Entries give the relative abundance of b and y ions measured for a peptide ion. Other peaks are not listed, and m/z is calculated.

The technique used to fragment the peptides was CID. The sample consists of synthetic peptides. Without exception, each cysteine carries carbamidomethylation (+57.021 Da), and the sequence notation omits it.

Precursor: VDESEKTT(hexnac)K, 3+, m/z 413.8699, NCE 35
147.113  1 y1
215.103  12 b2
340.695  2 y4++
395.185  12 b7++
405.216  28 y5++
448.732  4 y6++
513.253  50 y7++
552.288  1 y3
570.767  100 y8++

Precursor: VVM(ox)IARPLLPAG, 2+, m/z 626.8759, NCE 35
244.129  38 y3
346.180  5 b3
357.213  4 y4
459.264  3 b4
505.315  4 b9++
527.807  14 y10++
530.301  6 b5
553.841  13 b10++
567.350  15 y6
577.342  1 y11++
589.360  38 b11++
686.402  17 b6
723.451  9 y7
794.488  8 y8
896.539  7 b8
907.572  6 y9
1009.623  100 b9
1054.608  3 y10

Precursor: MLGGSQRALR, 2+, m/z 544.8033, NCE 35
175.119  37 y1
245.132  15 b2
288.203  7 y2
302.153  8 b3
322.204  3 y5++
359.175  24 b4
365.687  5 b7++
394.230  15 y7++
401.205  8 b8++
422.741  32 y8++
446.207  3 b5
457.747  5 b9++
479.283  24 y9++
515.341  14 y4
574.265  3 b6
643.400  5 y5
730.432  24 y6
787.453  15 y7
801.404  19 b8
844.475  20 y8
914.488  100 b9
957.559  3 y9